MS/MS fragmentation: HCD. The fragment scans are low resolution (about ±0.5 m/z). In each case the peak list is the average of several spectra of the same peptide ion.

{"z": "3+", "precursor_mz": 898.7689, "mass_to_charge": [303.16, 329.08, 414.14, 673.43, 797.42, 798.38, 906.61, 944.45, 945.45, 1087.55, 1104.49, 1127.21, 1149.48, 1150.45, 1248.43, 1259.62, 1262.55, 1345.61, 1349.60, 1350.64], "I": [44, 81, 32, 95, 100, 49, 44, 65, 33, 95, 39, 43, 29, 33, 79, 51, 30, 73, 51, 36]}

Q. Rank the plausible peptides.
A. AQELFFFHELSPGSC(cam)FFLPHGAR [near certain, 99%]

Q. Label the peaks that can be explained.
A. 303.16 y3 +GAR, 797.42 y7, 944.45 y8 +F, 1104.49 y9 +C(cam), 1345.61 y12 +PGS, 673.43 y12++, 906.61 y16++, 1127.21 y19++ +FFF, 329.08 b3 +AQE, 1149.48 b9, 1262.55 b10 +L, 1349.60 b11 +S, 414.14 a4, 1248.43 y21++ or y11, 798.38 y7 isotope, 945.45 y8 isotope, 1350.64 b11 isotope

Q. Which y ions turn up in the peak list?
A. y3, y7, y8, y9, y12, y16 and y19.

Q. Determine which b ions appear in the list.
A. b3, b9, b10 and b11.

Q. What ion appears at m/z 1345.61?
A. The annotation at m/z 1345.61 is y12, which stands for the last 12 residues (PGSCFFLPHGAR), charge 1+.

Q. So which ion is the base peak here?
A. The signal at m/z 797.42 corresponds to y7, namely the last 7 residues (FLPHGAR), charge 1+.